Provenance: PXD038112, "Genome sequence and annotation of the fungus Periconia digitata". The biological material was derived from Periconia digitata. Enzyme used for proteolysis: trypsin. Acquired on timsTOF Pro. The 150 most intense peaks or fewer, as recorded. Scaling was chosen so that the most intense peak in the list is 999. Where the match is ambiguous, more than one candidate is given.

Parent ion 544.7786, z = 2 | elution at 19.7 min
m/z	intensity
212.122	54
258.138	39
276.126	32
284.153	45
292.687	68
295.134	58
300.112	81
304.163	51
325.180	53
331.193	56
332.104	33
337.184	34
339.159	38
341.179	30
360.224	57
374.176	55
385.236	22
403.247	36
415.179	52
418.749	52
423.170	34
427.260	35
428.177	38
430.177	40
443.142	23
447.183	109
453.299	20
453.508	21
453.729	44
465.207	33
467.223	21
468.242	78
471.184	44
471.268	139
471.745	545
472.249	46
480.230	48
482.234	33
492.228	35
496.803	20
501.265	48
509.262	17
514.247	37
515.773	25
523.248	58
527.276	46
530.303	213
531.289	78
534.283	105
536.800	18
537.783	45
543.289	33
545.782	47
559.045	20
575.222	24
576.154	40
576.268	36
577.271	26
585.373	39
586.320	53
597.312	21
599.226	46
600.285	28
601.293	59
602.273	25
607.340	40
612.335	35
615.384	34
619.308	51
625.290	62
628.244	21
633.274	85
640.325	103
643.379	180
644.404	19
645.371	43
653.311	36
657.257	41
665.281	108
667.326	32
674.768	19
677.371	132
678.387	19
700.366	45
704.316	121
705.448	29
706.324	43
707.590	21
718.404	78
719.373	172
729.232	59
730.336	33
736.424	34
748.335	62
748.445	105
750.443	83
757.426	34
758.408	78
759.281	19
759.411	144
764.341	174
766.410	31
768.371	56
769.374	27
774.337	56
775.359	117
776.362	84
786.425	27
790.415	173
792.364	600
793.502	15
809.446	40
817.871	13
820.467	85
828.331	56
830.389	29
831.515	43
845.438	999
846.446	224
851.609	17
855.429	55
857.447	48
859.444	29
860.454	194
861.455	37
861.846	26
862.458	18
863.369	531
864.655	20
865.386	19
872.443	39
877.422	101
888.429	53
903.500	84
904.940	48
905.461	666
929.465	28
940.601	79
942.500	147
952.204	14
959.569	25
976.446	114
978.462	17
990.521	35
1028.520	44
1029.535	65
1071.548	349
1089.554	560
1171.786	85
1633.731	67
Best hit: SLLAAAEEER - 0.90
Theoretical neutral mass: 1087.5510 Da
Explained intensity: 5%
Cleavages seen: 6 of 9
Protein match: UspA domain-containing protein (PDIGIT_LOCUS3795, A0A9W4U7J7)
Protein positions: 301-310
Organism: Periconia digitata
Observed mass: 1087.543 Da
Peak annotations: [(704.316, "y6"), (775.359, "y7"), (633.274, "y5"), (776.362, "y7 isotope"), (888.429, "y8"), (304.163, "y2"), (501.265, "y9++"), (385.236, "b4")]